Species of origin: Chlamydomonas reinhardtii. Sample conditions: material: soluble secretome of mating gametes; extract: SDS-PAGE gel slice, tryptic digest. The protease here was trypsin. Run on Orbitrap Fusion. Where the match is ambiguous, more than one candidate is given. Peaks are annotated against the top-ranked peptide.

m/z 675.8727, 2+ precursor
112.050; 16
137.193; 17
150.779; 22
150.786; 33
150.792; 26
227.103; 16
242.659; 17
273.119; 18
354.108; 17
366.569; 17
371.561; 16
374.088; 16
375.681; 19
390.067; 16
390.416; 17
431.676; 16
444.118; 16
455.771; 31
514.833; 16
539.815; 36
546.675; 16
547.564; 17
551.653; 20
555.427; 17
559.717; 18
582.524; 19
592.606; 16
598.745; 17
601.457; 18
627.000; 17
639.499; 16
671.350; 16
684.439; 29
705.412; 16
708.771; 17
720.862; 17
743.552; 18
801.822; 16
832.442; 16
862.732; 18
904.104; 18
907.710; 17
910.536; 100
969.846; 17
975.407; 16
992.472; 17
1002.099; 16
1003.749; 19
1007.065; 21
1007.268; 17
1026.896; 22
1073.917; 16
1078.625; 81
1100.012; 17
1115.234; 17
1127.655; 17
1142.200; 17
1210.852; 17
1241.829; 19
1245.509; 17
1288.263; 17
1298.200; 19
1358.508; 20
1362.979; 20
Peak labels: 684.44 y6 | 910.54 y8 | 455.77 y8^2+ | 1078.63 y10 | 539.82 y10^2+ | 273.12 b3
Possible peptides:
* SGQPAPEPVIVTR	0.90
Modifications: none
Elemental formula: C59H99N17O19
Precursor mass error: +0.4 ppm
Matched intensity: 22%
Protein: ZN622/Rei1/Reh1 zinc finger C2H2-type domain-containing protein (CHLRE_17g716400v5, A0A2K3CPY6)
Species: Chlamydomonas reinhardtii
Order not shown by the fragments: S1-Q3, P4-A5, P6-E7, P8-R13